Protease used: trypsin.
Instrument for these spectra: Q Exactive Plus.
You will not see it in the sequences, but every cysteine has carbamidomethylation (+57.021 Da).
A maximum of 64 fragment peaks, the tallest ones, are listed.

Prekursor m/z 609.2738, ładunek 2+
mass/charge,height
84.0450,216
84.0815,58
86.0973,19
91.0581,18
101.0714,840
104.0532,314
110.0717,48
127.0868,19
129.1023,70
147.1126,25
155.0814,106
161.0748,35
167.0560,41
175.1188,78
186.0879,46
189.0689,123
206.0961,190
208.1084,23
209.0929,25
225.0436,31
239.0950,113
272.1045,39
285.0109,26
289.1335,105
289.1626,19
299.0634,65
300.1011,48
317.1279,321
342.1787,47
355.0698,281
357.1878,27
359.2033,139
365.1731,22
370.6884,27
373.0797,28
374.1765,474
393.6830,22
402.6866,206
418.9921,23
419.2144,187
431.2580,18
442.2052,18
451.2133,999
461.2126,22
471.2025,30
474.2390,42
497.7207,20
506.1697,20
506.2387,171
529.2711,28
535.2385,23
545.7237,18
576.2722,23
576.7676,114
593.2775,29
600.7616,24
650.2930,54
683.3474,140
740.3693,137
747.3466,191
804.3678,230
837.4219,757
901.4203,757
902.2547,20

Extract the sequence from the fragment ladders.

Precursor m/z 609.2738 at 2+ works out to 1216.533 Da neutral mass.

y series, read from the C-terminus, beginning at water plus a proton (19.018):
y1 175.1188: +156.1010 = R
y3 359.2033: +184.0845 = possibly P + S (order not shown)
y4 506.2387: +147.0354 = M(+15.99)
y5 593.2775: +87.0388 = S
y6 650.2930: +57.0155 = G
y7 747.3466: +97.0536 = P
y8 804.3678: +57.0212 = G
y9 901.4203: +97.0525 = P
End of the y ladder to MH+: 316.12 = possibly C(+57.02) + R (order not shown)

Starting from a proton (1.007), the b series reads from the N-terminus:
b2 189.0689: +188.0616 = possibly G + M, or S + T (order not shown)
b3 317.1279: +128.0590 = Q
b5 471.2025: +154.0746 = possibly G + P (order not shown)

Together the steps give [188.0616]QPGPGSM[Oxidation][184.0845]R, with each open stretch written as its mass.

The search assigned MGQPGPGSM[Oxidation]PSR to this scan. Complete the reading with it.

188.0616 = MG (calculated 188.062)
184.0845 = PS (calculated 184.085)
The whole peptide comes to 1216.533 Da, against 1216.533 measured.

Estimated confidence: 99%
Matched peaks: {"175.1188": "y1", "359.2033": "y3", "506.2387": "y4", "593.2775": "y5", "650.2930": "y6", "747.3466": "y7", "374.1765": "y7++", "804.3678": "y8", "402.6866": "y8++", "901.4203": "y9", "451.2133": "y9++", "189.0689": "b2", "317.1279": "b3", "471.2025": "b5", "342.1787": "y3-NH3", "529.2711": "y5-CH4SO", "683.3474": "y7-CH4SO", "365.1731": "y7-H2O++", "740.3693": "y8-CH4SO", "370.6884": "y8-CH4SO++", "393.6830": "y8-H2O++", "837.4219": "y9-CH4SO", "419.2144": "y9-CH4SO++", "442.2052": "y9-H2O++", "535.2385": "y11-NH3++", "300.1011": "b3-NH3", "161.0748": "a2", "289.1335": "a3", "600.7616": "p-NH3++", "127.0868": "internal-PG-CO", "155.0814": "internal-PG", "186.0879": "internal-GQ", "84.0450": "immonium Q-NH3", "101.0714": "immonium Q", "104.0532": "immonium M"}